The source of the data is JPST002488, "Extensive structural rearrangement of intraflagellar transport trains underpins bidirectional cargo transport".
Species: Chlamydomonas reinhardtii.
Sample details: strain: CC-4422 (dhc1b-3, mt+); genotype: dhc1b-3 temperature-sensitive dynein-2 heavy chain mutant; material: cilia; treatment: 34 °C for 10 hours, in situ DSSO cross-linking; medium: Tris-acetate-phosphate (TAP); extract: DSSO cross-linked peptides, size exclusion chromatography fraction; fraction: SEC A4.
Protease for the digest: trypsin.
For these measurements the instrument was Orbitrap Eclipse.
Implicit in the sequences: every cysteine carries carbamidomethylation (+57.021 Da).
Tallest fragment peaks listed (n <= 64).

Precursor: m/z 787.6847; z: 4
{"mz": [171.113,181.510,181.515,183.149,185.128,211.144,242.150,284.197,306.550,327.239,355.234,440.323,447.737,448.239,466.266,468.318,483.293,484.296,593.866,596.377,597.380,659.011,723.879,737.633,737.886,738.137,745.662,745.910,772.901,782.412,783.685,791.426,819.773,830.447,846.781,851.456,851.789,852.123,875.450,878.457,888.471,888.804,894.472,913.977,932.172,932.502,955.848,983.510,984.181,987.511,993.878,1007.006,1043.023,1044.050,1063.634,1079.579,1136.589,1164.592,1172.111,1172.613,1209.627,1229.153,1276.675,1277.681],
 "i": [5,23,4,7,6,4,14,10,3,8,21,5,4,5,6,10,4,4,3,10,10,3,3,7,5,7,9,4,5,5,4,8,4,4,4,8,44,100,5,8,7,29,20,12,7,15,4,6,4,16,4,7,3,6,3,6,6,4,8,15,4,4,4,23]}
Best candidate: IGLALQPIANALFASSPFKEGKPTGYLSTR (confidence 0.60)
Observed mass: 3146.710 Da
Assigned peaks:
m/z 171.113: b(2)
m/z 284.197: b(3)
m/z 327.239: a(4)
m/z 355.234: b(4)
m/z 440.323: a(5)
m/z 447.737: y(8)++
m/z 468.318: b(5)
m/z 596.377: b(6)
m/z 782.412: y(14)-NH3++
m/z 851.456: y(24)+++
m/z 894.472: y(8)
m/z 1079.579: y(10)
m/z 1276.675: y(24)++